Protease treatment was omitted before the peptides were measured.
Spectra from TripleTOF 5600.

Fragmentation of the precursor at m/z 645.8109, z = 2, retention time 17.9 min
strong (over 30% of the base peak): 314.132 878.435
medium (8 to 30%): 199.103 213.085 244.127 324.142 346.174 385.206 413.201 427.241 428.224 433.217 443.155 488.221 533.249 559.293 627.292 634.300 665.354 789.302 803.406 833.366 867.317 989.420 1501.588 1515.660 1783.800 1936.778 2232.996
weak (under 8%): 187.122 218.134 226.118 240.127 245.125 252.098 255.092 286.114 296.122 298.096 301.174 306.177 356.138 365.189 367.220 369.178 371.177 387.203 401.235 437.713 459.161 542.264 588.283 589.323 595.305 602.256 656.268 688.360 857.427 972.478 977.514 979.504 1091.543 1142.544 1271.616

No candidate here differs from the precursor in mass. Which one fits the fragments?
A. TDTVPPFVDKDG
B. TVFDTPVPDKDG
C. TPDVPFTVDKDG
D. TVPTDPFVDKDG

Answer: C

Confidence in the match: 0.90
Ions assigned:
y(8)	878.435
b(3)	314.132
a(4)	385.206
b(4)	413.201
y(6)	634.300
y(5)	533.249
b(2)	199.103
internal-PFT	346.174
y(9)	977.514
b(8)	857.427
internal-PFTVDK	688.360
y(11)^2+	595.305
b(10)-NH3^2+	542.264
b(3)-H2O	296.122
b(9)	972.478